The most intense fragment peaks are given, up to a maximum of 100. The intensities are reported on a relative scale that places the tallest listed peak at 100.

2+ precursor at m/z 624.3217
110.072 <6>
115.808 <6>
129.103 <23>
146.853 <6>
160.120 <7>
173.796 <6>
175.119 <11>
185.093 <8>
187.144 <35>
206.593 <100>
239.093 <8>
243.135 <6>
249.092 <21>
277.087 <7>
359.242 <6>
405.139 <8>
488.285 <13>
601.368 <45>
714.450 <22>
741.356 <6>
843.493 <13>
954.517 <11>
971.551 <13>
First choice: M[Oxidation]EQEILEIAR
Estimated confidence: very high, 99%
Modified residues: oxidation on M1 | Elemental formula: C52H90N14O19S | Calculated mass: 1246.6227 Da | Matched intensity: 46% | Backbone bonds with an ion: 7 of 9 | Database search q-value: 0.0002 | Protein: acetate--CoA ligase (ADP-forming) (PFDSM3638_09245, A0A5C0XXF6) | Organism: Pyrococcus furiosus | Observed mass: 1246.629 Da
Fragment assignments:
| m/z | ion |
|---|---|
| 175.119 | y1 |
| 243.135 | EI internal |
| 249.092 | a2 |
| 277.087 | b2 |
| 359.242 | y3 |
| 405.139 | b3 |
| 488.285 | y4 |
| 601.368 | y5 |
| 714.450 | y6 |
| 843.493 | y7 |
| 954.517 | y8-NH3 |
| 971.551 | y8 |

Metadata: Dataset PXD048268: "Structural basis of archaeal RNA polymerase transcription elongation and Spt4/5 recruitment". The sample originates from Pyrococcus furiosus. Experimental condition: strain: HisOnly; material: His-tag affinity eluate from cell lysate; genotype: plasmid expressing 6xHis-tag only; treatment: pulldown bait: His-tag only (control); time: 12 hours growth; medium: half-strength SME with yeast extract, peptone, pyruvate; setting: 95 °C, anaerobic. Proteolytic enzyme: trypsin. The data come from Q Exactive HF.